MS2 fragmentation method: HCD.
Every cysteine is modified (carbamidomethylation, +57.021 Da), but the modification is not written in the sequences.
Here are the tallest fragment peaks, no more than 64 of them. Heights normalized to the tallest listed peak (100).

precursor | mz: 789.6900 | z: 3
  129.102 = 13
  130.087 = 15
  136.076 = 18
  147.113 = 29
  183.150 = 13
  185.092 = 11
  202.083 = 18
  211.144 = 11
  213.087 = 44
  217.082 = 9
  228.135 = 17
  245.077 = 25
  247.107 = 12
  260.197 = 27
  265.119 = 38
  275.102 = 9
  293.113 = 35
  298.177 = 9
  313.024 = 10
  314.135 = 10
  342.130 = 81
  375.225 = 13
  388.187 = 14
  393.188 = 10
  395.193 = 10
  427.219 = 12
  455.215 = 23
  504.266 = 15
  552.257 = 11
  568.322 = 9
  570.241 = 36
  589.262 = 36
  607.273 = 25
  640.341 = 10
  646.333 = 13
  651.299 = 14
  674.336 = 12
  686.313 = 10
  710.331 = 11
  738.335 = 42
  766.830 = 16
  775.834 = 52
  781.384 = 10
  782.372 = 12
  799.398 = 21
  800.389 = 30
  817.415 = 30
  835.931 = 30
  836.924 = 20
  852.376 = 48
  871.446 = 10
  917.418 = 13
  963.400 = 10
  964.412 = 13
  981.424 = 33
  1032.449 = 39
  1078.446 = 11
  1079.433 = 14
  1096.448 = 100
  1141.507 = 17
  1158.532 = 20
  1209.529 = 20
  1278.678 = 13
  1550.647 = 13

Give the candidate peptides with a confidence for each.
EYLNSPLPDEIDENSM[+15.9949]EDIK
Certainty: 99%

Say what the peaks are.
y1 = 147.113, y2 = 260.197, y3 = 375.225, y4 = 504.266, y5 = 651.299, y6 = 738.335, y7 = 852.376, y8 = 981.424, y9 = 1096.448, y10 = 1209.529, y13 = 1550.647, y13++ = 775.834, b2 = 293.113, b5 = 607.273, b7 = 817.415, b10 = 1158.532, y1-H2O = 129.102, y1-NH3 = 130.087, y6-CH4SO = 674.336, y8-CH4SO = 917.418, y8-H2O = 963.400, y9-CH4SO = 1032.449, y9-H2O = 1078.446, y13-H2O++ = 766.830, b2-H2O = 275.102, b3-H2O = 388.187, b5-H2O = 589.262, b6-H2O = 686.313, b7-H2O = 799.398, b7-NH3 = 800.389, b10-NH3 = 1141.507, a2 = 265.119, PL-CO internal = 183.150, SP internal = 185.092, NS internal = 202.083, PL internal = 211.144, PD internal = 213.087, DE-CO internal = 217.082, LN internal = 228.135, DE internal = 245.077, SPL internal = 298.177, PDE internal = 342.130, LPDE internal = 455.215, PDEID internal = 570.241, Y immonium = 136.076

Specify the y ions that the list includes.
y1, y2, y3, y4, y5, y6, y7, y8, y9, y10 and y13.

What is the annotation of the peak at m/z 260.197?
mz=260.197; ion=y2; description=the last 2 residues (IK), charge 1+

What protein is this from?
Chloride intracellular channel protein 4 (CLIC4, Q9Y696), residues 153 to 172.